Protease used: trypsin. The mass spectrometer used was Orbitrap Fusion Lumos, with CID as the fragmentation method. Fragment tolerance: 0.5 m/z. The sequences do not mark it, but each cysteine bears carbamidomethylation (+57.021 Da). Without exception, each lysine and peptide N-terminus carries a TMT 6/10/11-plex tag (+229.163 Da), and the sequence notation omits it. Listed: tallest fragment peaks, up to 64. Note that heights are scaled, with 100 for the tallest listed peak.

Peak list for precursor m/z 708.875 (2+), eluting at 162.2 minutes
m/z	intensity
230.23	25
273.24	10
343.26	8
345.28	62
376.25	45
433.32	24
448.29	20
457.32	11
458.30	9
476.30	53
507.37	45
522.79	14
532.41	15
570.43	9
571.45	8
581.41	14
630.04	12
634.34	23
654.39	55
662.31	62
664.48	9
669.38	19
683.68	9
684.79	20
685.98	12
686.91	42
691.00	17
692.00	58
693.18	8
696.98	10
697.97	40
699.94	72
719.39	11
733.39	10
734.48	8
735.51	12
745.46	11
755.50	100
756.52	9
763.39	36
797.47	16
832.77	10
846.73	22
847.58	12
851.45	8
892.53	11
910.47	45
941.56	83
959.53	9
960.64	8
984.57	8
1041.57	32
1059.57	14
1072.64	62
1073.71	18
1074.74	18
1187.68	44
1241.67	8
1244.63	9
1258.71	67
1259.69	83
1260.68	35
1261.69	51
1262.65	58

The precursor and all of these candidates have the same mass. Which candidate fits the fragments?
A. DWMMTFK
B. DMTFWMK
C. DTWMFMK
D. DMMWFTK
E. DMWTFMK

DMWTFMK, candidate E.

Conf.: very strong, 99%
Annotated peaks: 345.28 is b1; 376.25 is y1; 448.29 is a2; 476.30 is b2; 507.37 is y2; 634.34 is a3; 654.39 is y3; 662.31 is b3; 699.94 is precursor-H2O^2; 745.46 is b4-H2O; 755.50 is y4; 756.52 is y4+i; 763.39 is b4; 892.53 is b5-H2O; 910.47 is b5; 941.56 is y5; 1041.57 is b6; 1072.64 is y6; 1073.71 is y6+i